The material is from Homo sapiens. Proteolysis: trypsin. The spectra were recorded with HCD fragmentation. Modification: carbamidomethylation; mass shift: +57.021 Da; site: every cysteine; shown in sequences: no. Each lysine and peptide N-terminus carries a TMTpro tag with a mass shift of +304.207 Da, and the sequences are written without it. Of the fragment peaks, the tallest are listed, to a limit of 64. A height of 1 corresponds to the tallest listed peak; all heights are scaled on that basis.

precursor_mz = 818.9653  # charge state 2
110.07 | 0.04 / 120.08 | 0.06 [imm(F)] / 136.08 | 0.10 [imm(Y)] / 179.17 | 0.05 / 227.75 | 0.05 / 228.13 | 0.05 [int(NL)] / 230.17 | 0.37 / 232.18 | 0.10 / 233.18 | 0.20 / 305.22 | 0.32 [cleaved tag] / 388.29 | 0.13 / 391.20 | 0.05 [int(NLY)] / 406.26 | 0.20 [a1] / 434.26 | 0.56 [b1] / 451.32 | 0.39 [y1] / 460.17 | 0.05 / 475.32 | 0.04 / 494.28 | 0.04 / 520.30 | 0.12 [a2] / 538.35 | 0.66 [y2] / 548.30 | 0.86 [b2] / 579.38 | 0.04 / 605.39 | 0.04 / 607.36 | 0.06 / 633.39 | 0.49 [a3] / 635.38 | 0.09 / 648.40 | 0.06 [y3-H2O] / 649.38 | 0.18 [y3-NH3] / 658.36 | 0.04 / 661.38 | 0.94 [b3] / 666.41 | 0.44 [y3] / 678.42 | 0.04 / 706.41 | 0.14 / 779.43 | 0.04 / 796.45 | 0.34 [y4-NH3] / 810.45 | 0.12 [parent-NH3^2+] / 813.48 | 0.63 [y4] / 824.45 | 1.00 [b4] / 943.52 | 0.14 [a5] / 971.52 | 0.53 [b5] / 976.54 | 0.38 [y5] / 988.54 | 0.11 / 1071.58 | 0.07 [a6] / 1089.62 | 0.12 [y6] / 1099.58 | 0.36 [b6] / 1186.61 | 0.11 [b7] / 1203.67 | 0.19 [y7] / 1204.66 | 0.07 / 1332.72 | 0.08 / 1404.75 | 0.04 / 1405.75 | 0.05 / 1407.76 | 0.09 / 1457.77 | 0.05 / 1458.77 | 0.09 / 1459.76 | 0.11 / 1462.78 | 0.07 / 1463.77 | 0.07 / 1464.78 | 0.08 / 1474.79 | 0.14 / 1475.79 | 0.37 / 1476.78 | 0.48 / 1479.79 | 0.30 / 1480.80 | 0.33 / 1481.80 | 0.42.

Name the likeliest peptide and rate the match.
ENLYFQSK (99%)

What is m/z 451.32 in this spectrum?
m/z: 451.32 | Ion: y1 | Description: the last residue (K), charge 1+

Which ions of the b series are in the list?
b1, b2, b3, b4, b5, b6 and b7.

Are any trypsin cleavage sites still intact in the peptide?
No.

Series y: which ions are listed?
y1, y2, y3, y4, y5, y6 and y7.